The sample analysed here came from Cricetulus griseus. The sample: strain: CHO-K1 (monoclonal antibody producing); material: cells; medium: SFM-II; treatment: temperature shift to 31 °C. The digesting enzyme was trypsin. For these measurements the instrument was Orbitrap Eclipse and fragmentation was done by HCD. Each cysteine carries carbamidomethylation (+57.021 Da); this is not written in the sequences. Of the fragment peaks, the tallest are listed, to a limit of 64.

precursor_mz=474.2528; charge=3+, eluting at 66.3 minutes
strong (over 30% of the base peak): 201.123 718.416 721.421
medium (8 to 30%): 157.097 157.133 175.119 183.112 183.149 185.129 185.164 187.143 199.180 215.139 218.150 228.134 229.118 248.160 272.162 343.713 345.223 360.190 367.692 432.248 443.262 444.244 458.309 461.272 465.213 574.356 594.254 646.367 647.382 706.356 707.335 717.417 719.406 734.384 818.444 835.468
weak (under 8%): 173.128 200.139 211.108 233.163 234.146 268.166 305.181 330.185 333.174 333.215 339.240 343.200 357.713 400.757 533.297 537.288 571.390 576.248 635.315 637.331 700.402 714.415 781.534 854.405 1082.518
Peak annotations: y2 218.150, y3 305.181, y4 465.213, y5 594.254, y6 707.335, y7 854.405, y9 1082.518, b3 339.240, b6 714.415, b6++ 357.713, y2-H2O 200.139, y2-NH3 201.123, y5-H2O 576.248, a2 183.149
Best hit: PLKVEFLECSAK
Assignment confidence: secure
Theoretical neutral mass: 1419.7432 Da
Precursor error: -4.7 ppm
Cleavages seen: 7 of 11
Precursor neutral mass: 1419.737 Da